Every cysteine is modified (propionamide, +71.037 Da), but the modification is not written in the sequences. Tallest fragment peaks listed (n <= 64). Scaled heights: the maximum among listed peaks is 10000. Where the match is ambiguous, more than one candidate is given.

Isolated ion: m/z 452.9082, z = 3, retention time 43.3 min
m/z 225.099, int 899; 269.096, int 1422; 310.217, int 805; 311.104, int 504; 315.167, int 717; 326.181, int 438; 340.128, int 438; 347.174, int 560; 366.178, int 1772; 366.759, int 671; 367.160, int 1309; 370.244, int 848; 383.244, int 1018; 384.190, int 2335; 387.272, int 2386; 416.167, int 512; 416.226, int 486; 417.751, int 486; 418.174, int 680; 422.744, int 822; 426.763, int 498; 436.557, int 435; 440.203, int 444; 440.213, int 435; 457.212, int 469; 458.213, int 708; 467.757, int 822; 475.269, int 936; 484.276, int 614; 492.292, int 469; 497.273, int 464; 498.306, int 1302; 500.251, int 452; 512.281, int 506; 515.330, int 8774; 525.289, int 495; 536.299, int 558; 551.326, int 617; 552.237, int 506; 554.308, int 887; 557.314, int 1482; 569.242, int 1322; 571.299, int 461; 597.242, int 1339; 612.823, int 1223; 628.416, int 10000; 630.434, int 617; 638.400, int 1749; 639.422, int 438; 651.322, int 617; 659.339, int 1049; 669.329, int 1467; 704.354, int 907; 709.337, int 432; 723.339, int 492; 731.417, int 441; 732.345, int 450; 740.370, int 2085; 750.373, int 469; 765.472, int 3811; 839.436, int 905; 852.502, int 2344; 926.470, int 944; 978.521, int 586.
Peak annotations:
mz,ion
387.27,y(3)+
515.33,y(4)+
628.42,y(5)+
765.47,y(6)+
383.24,y(6)++
852.50,y(7)+
426.76,y(7)++
557.31,y(9)++
370.24,y(3)-NH3+
498.31,y(4)-NH3+
417.75,y(7)-H2O++
475.27,y(8)-NH3++
612.82,y(10)-NH3++
225.10,int. SH
492.29,int. HIQL
Peptide call: DQFNSHIQLVR
Assignment confidence: 0.99
Mods: none
Calculated mass: 1355.6946 Da
Error: +6.0 ppm
Explained intensity: 49%
Protein: RING finger protein 214 (RNF214, Q8ND24)
Protein positions: 413-423
Protein's organism: Homo sapiens
Order not shown by the fragments: D1-Q2, F3-N4, L9-R11

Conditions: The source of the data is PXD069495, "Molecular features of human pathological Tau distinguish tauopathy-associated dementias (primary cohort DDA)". Taxon: Homo sapiens. Peptides were produced with trypsin as the protease. Instrument for these spectra: timsTOF Pro.